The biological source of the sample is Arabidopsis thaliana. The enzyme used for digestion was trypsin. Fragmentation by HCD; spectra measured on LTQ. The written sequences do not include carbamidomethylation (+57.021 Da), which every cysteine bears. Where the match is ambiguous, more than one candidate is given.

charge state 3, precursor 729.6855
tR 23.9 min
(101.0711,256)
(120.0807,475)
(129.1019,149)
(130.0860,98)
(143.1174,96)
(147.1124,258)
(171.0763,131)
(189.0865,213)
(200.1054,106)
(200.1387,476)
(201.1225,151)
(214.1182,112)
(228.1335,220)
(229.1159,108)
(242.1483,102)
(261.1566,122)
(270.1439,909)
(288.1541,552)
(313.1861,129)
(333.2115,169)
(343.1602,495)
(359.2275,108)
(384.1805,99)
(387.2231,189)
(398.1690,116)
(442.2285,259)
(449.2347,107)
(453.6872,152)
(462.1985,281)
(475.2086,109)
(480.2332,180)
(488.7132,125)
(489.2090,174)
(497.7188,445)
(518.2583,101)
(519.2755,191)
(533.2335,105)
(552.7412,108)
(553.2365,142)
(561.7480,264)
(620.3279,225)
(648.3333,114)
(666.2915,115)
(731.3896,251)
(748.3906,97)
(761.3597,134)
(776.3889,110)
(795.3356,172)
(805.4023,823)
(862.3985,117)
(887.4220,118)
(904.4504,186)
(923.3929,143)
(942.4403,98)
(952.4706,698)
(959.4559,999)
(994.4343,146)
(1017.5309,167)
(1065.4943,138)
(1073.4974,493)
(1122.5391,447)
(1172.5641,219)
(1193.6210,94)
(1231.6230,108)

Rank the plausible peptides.
SAQHNQEQAAGLFGQTGESVK
Probability correct: 0.99

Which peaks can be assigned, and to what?
y1 (147.1124), y3 (333.2115), y5 (519.2755), y6 (620.3279), y7 (748.3906), y8 (805.4023), y9 (952.4706), y12 (1193.6210), b6 (666.2915), b7 (795.3356), b7++ (398.1690), b8 (923.3929), b8++ (462.1985), b9 (994.4343), b9++ (497.7188), b10++ (533.2335), b11++ (561.7480), y1-H2O (129.1019), y1-NH3 (130.0860), y18-NH3++ (942.4403), b8-NH3++ (453.6872), b9-H2O++ (488.7132), b9-NH3++ (489.2090), b11-H2O++ (552.7412), b11-NH3++ (553.2365), AGL internal (242.1483), AAGL internal (313.1861), immonium Q (101.0711), immonium F (120.0807)

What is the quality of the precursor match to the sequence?
The calculated m/z comes out at 729.6857, for an error of -0.3 ppm.

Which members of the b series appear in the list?
b6, b7, b8, b9, b10 and b11.

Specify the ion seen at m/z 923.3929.
The peak at m/z 923.3929 comes from b8, that is, the first 8 residues (SAQHNQEQ), charge 1+.